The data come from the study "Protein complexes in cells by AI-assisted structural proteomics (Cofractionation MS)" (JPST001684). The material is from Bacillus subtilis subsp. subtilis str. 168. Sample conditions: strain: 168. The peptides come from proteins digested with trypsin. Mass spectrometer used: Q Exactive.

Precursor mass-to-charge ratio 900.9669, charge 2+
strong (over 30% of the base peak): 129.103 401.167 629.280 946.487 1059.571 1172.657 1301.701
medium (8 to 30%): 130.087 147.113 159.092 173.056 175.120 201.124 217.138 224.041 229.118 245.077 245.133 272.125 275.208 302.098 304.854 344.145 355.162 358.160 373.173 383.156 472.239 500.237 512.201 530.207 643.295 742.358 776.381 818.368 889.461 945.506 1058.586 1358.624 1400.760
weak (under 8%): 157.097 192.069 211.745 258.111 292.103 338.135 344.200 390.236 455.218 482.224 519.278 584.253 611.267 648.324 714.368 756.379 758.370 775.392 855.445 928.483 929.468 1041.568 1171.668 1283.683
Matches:
  VGDEVEIIGLQEEN(+0.98)KK: confident, 99%
PTMs: deamidation on N14 | Theoretical neutral mass: 1799.9153 Da | Bonds covered: 14 of 15 | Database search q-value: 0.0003 | Observed mass: 1799.919 Da | Residues whose order the peaks leave open: V1-G2
Peak labels: 129.103 is a2, 130.087 is y1-NH3, 147.113 is y1, 157.097 is b2, 173.056 is internal GD, 201.124 is internal EV-CO, 229.118 is internal EV, 245.077 is internal DE, 258.111 is internal QE, 272.125 is b3, 275.208 is y2, 302.098 is internal GDE, 344.145 is internal DEV, 358.160 is internal EVE, 373.173 is a4, 383.156 is b4-H2O, 390.236 is y3, 401.167 is b4, 472.239 is a5, 482.224 is b5-H2O, 500.237 is b5, 519.278 is y4, 611.267 is b6-H2O, 629.280 is b6, 648.324 is y5, 714.368 is a7, 742.358 is b7, 758.370 is y6-H2O, 776.381 is y6, 855.445 is b8, 889.461 is y7, 928.483 is y8-H2O, 929.468 is y8-NH3, 946.487 is y8, 1041.568 is y9-H2O, 1059.571 is y9, 1172.657 is y10, 1283.683 is y11-H2O, 1301.701 is y11, 1400.760 is y12